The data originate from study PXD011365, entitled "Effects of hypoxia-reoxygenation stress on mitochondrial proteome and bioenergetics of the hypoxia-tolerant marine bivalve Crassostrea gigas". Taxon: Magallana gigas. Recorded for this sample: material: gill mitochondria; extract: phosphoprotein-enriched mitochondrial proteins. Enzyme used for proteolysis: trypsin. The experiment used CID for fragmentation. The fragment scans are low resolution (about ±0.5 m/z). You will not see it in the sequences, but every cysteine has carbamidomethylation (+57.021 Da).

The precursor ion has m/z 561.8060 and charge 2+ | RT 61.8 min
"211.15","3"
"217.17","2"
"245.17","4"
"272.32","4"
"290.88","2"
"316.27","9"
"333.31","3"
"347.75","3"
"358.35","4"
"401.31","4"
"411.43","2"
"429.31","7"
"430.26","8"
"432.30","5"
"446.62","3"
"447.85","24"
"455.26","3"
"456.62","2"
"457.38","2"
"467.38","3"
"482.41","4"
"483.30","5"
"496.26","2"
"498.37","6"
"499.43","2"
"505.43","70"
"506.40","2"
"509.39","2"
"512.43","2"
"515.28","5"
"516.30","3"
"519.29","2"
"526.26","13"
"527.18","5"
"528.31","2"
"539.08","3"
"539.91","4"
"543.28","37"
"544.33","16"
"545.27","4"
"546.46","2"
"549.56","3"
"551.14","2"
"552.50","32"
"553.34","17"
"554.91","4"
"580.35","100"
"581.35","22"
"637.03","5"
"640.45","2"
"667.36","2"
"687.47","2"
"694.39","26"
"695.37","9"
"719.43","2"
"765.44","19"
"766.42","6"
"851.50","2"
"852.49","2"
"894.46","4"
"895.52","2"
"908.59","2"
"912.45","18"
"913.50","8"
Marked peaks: y2 +PR (272.32), y4 +PN (483.30), y5 +P (580.35), y6 +N (694.39), y6++ (347.75), y7 +A (765.44), y8 +F (912.45), y9++ +P (505.43), b2 +LP (211.15), b3 +F (358.35), b4 +A (429.31), b5 +N (543.28), b6 +P (640.45), b8 +PN (851.50), y8-H2O (894.46), b5-NH3 (526.26), b7-H2O (719.43), a4 (401.31), a5 (515.28), prec-H2O++ (552.50), b5-NH3 isotope (527.18), b5 isotope (544.33), y5 isotope (581.35), y6 isotope (695.37), y7 isotope (766.42), y8 isotope (913.50)
Hits:
1. LPFANPPNPR (0.99)
PTMs: none
Elemental formula: C52H79N15O13
Theoretical neutral mass: 1121.5982 Da
Precursor error: -0.7 ppm
Bond coverage: 7 of 9
Measured neutral mass: 1121.597 Da
Residues whose order the peaks leave open: P7-N8, P9-R10